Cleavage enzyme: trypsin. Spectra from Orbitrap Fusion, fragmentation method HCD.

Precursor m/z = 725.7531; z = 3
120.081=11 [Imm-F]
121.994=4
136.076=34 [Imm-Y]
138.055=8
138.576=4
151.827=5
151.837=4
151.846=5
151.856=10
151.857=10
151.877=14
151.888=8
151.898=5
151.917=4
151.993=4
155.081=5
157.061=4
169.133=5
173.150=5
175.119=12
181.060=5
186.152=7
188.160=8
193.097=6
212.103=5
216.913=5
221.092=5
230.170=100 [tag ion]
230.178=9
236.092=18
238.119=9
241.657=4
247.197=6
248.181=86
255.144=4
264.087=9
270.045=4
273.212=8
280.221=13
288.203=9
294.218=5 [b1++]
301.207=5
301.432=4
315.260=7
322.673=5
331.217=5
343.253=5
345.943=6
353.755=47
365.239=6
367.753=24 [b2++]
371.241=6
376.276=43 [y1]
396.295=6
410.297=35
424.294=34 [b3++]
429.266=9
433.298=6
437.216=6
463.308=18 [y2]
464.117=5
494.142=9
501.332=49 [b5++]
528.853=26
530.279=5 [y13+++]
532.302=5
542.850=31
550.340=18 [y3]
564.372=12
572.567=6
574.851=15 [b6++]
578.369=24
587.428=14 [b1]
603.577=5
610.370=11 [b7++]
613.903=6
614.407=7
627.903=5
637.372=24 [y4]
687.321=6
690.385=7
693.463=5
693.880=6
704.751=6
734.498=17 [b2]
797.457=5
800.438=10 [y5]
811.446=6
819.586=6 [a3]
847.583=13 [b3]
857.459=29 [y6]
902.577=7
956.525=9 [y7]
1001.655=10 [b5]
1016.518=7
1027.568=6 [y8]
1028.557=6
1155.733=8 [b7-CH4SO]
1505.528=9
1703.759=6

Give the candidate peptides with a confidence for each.
[TMT6plex]-K[TMT6plex]FLPGM[Oxidation]AVGYSSSK[TMT6plex]
Posterior probability: 0.99